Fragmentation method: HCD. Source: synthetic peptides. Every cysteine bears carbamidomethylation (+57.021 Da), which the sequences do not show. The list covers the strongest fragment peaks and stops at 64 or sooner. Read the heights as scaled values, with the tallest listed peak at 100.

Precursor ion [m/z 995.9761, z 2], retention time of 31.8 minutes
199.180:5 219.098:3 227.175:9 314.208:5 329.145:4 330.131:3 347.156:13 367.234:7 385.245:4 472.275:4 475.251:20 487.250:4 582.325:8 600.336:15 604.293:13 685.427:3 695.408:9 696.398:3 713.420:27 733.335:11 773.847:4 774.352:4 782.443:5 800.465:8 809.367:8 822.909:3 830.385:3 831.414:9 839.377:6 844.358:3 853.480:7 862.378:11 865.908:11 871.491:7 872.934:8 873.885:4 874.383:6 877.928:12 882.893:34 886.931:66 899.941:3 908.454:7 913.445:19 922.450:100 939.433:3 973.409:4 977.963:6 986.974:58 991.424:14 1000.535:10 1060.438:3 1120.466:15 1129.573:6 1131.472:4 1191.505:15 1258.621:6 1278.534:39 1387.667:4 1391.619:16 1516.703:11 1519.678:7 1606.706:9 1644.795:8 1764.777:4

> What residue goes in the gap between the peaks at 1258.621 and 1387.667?
Delta = 129.046; match: glutamate (E) (residue mass 129.043).

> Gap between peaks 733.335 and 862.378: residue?
Gap 129.043: glutamate (E), residue mass 129.043.

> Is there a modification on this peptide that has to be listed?
The answer is no.

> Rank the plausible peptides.
LLSASQLSAEEEEEKQAE
ID confidence: 99%

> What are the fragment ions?
219.10 is y2 | 347.16 is y3 | 475.25 is y4 | 604.29 is y5 | 733.34 is y6 | 862.38 is y7 | 991.42 is y8 | 1120.47 is y9 | 1191.51 is y10 | 1278.53 is y11 | 1391.62 is y12 | 1519.68 is y13 | 1606.71 is y14 | 839.38 is y15 2+ | 1764.78 is y16 | 882.89 is y16 2+ | 939.43 is y17 2+ | 227.18 is b2 | 314.21 is b3 | 385.25 is b4 | 472.28 is b5 | 600.34 is b6 | 713.42 is b7 | 871.49 is b9 | 1000.54 is b10 | 1129.57 is b11 | 1258.62 is b12 | 1387.67 is b13 | 1516.70 is b14 | 1644.80 is b15 | 822.91 is b15 2+ | 886.93 is b16 2+ | 922.45 is b17 2+ | 329.15 is y3-H2O | 330.13 is y3-NH3 | 973.41 is y8-H2O | 873.89 is y16-H2O 2+ | 874.38 is y16-NH3 2+ | 367.23 is b4-H2O | 582.33 is b6-H2O | 695.41 is b7-H2O | 696.40 is b7-NH3 | 782.44 is b8-H2O | 853.48 is b9-H2O | 877.93 is b16-H2O 2+ | 913.45 is b17-H2O 2+ | 199.18 is a2 | 685.43 is a7 | 986.97 is precursor-H2O 2+

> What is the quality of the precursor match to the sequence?
Expected m/z 995.9762; deviation -0.1 ppm.

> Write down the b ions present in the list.
b2, b3, b4, b5, b6, b7, b9, b10, b11, b12, b13, b14, b15, b16 and b17.

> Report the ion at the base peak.
At m/z 922.450 the ion is b17 2+, which denotes the first 17 residues (LLSASQLSAEEEEEKQA), charge 2+.